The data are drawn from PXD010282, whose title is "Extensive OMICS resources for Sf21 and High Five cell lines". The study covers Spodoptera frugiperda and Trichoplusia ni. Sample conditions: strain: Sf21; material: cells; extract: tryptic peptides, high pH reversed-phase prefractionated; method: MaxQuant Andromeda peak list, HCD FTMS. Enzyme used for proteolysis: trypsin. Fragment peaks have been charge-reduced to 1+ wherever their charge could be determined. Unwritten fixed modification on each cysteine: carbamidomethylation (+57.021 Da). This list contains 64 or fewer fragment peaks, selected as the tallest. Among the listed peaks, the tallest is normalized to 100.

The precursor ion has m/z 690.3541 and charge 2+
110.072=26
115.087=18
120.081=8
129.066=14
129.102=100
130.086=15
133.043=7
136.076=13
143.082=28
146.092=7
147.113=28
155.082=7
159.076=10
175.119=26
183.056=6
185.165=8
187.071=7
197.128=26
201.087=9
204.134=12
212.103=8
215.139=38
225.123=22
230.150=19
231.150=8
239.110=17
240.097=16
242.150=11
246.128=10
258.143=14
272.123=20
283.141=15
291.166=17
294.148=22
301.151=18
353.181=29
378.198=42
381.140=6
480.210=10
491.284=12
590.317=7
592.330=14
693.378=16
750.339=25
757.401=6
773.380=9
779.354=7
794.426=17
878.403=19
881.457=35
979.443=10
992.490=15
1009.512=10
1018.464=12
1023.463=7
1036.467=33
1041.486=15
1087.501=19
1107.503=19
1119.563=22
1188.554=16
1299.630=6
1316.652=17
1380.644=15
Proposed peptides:
  ELQQSTTTISSGK	99%
Mods: none; Elemental formula: C56H98N16O24; Precursor error: -0.2 ppm; Matched intensity: 40%; Bond coverage: 10 of 12; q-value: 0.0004; From protein: Protein ECT2 isoform X1 (LOC118262748, A0A2H1WDB4); Residues: 470-482; Taxon: Spodoptera frugiperda; Observed mass: 1378.694 Da; Stretches of unproven order: E1-Q3
Labelled peaks:
110.072=26 (n/a)
115.087=18 (n/a)
120.081=8 (n/a)
129.066=14 (n/a)
129.102=100 (y1-H2O)
130.086=15 (y1-NH3)
133.043=7 (n/a)
136.076=13 (n/a)
143.082=28 (n/a)
146.092=7 (n/a)
147.113=28 (y1)
155.082=7 (n/a)
159.076=10 (n/a)
175.119=26 (n/a)
183.056=6 (n/a)
185.165=8 (n/a)
187.071=7 (n/a)
197.128=26 (n/a)
201.087=9 (n/a)
204.134=12 (y2)
212.103=8 (n/a)
215.139=38 (a2)
225.123=22 (b2-H2O)
230.150=19 (n/a)
231.150=8 (n/a)
239.110=17 (n/a)
240.097=16 (n/a)
242.150=11 (n/a)
246.128=10 (n/a)
258.143=14 (n/a)
272.123=20 (n/a)
283.141=15 (n/a)
291.166=17 (y3)
294.148=22 (n/a)
301.151=18 (n/a)
353.181=29 (b3-H2O)
378.198=42 (y4)
381.140=6 (n/a)
480.210=10 (n/a)
491.284=12 (y5)
590.317=7 (n/a)
592.330=14 (y6)
693.378=16 (y7)
750.339=25 (n/a)
757.401=6 (n/a)
773.380=9 (n/a)
779.354=7 (n/a)
794.426=17 (y8)
878.403=19 (n/a)
881.457=35 (y9)
979.443=10 (n/a)
992.490=15 (y10-NH3)
1009.512=10 (y10)
1018.464=12 (n/a)
1023.463=7 (n/a)
1036.467=33 (n/a)
1041.486=15 (n/a)
1087.501=19 (n/a)
1107.503=19 (n/a)
1119.563=22 (y11-H2O)
1188.554=16 (n/a)
1299.630=6 (n/a)
1316.652=17 (n/a)
1380.644=15 (n/a)